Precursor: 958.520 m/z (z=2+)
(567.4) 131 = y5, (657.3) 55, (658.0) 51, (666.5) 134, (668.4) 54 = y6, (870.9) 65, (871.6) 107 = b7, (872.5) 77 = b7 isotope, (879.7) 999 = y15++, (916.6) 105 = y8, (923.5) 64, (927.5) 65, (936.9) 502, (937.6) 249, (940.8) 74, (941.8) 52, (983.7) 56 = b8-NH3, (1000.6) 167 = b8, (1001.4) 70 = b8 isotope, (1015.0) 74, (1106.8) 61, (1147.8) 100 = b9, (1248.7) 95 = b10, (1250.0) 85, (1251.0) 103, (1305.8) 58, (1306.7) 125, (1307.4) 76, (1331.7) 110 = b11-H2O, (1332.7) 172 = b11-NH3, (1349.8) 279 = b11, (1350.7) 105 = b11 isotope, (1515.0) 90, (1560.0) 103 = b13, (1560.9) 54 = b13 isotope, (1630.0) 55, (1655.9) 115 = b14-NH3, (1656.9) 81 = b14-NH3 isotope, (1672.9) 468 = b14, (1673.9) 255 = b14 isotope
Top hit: [+43.0058]-DVMNRVLEFTTPLLPK (favoured, 80%)
Neutral mass: 1915.025 Da

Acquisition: The origin of the sample is Bacillus subtilis subsp. subtilis str. 168. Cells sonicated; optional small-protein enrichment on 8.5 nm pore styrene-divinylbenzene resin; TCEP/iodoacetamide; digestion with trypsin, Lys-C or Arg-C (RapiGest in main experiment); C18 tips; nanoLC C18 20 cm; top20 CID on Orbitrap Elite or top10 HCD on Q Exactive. Conditions of this sample: strain: 168 trp+; material: cells; extract: Lys-C digest; method: LTQ Orbitrap Elite, CID. The proteins underwent trypsin digestion. Peptides were fragmented with CID. Fragment masses are of low resolution, good to about 0.5 m/z.